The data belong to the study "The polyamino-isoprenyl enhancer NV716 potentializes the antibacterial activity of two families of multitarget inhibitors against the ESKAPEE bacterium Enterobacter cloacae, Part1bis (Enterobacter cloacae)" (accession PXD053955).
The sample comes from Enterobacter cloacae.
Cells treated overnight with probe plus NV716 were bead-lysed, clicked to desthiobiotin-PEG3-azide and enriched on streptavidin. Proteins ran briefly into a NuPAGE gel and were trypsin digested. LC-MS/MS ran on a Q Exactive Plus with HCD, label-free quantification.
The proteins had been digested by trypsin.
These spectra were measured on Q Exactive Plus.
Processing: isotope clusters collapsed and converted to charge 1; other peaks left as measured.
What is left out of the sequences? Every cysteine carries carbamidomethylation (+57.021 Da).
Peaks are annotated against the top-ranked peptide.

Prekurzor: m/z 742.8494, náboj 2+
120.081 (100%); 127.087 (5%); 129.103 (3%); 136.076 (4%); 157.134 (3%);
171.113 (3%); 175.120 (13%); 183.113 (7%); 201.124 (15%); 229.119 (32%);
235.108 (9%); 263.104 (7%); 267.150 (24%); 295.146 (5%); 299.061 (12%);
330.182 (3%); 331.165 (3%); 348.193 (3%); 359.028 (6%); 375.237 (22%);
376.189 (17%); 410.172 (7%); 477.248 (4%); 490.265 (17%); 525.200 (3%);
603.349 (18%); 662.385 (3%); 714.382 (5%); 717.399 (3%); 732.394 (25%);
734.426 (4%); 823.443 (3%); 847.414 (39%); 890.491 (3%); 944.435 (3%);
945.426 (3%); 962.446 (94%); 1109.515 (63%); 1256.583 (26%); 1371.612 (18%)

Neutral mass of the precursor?
1483.684 Da, the result of (m/z minus 1.00728) times 2.

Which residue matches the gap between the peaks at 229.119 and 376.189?
The distance between the peaks is 147.070, which fits the residue mass of phenylalanine (F), 147.068.

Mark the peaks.
imm(F) at 120.081, y1 at 175.120, a2 at 201.124, b2 at 229.119, int(DF-CO) at 235.108, int(DF) at 263.104, int(FF-CO) at 267.150, int(FF) at 295.146, a3 at 348.193, y3 at 375.237, b3 at 376.189, int(DFF) at 410.172, y4 at 490.265, int(DFFD) at 525.200, y5 at 603.349, y6-H2O at 714.382, y6 at 732.394, y7 at 847.414, y8-H2O at 944.435, y8-NH3 at 945.426, y8 at 962.446, y9 at 1109.515, y10 at 1256.583, y11 at 1371.612

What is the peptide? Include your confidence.
LDFFDDEIDSLR
Match probability: 99%

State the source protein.
Transcription-repair-coupling factor (mfd, A0A7H8UIK5), residues 182 to 193; the same sequence is also encoded elsewhere (other genes: 1).

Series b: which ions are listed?
b2 and b3.